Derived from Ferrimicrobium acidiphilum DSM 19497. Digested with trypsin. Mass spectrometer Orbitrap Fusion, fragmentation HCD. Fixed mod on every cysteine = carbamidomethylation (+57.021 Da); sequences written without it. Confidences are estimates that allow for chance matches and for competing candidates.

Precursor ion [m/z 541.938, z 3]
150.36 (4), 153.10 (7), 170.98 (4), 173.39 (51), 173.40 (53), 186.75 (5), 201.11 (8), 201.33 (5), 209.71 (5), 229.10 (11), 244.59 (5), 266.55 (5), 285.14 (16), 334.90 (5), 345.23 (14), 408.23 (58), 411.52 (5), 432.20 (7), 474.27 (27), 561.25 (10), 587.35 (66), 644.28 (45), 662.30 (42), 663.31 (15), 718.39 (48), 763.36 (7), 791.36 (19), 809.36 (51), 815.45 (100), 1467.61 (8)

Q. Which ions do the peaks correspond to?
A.
ion	m/z
y3	345.23
y4	474.27
y5	587.35
y6	718.39
y7	815.45
y7++	408.23
b2	285.14
b3	432.20
b4	561.25
b5	662.30
b6	809.36
b5-H2O	644.28
b6-H2O	791.36
int. PM-CO	201.11
int. PM	229.10

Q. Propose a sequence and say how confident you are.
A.
1) HFFETFPMLEGIR - near certain

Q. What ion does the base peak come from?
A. The peak at m/z 815.45 comes from y7, that is, the last 7 residues (PMLEGIR), charge 1+.

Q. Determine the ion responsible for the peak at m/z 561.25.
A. m/z 561.25: b4, the first 4 residues (HFFE), charge 1+.

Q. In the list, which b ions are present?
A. b2, b3, b4, b5 and b6.

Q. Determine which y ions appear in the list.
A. y3, y4, y5, y6 and y7.